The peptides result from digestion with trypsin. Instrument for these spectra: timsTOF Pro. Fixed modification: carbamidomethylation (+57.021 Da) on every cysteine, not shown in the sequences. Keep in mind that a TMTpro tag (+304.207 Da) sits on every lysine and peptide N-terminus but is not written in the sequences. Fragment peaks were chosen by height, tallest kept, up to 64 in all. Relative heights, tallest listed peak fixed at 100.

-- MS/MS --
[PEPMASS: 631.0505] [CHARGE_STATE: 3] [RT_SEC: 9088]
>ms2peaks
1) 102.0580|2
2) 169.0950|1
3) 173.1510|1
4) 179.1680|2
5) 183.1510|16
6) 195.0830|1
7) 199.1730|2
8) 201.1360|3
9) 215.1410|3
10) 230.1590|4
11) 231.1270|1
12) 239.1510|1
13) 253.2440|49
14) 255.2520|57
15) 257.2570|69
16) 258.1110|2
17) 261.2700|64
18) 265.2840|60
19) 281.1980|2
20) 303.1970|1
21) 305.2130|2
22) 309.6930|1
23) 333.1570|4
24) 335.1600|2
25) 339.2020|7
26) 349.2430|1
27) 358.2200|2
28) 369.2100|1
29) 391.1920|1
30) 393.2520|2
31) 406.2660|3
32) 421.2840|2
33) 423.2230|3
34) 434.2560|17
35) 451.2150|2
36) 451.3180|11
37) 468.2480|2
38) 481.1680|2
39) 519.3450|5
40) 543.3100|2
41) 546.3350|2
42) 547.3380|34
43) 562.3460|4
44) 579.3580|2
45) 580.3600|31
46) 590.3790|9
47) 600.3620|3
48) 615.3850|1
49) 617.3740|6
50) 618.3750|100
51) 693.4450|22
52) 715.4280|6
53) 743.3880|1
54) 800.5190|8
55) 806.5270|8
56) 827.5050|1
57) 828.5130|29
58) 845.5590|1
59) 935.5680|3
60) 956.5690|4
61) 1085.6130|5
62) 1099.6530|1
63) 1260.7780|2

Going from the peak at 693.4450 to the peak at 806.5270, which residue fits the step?
The residue mass of leucine or isoleucine (L/I) is 113.0841, which matches the gap of 113.0820.

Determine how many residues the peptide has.
11 residues long.

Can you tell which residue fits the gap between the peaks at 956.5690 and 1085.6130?
The two peaks differ by 129.0440; this matches glutamate (E), residue mass 129.0426.

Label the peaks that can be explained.
y1 +K 451.3180, y2 +E 580.3600, y3 +I 693.4450, y4 +L 806.5270, y5 +E 935.5680, b1 +E 434.2560, b2 +L 547.3380, b3 +A 618.3750, b4 +P 715.4280, b5 +L 828.5130, b6 +Q 956.5690, b7 +E 1085.6130, y2-H2O 562.3460, b3-H2O 600.3620, a2 519.3450, a3 590.3790, a5 800.5190, int(AP) 169.0950, int(PLQ) 339.2020, cleaved tag 305.2130

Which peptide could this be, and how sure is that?
ELAPLQELIEK, 0.99

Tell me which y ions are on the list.
y1, y2, y3, y4 and y5.

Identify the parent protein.
Mps one binder kinase activator-like 1B-like protein (H671_8g19566, A0A061HWR2), residues 213 to 223 (shared; other genes: 3).

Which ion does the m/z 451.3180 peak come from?
Assignment for m/z 451.3180: y1, i.e. the last residue (K), charge 1+.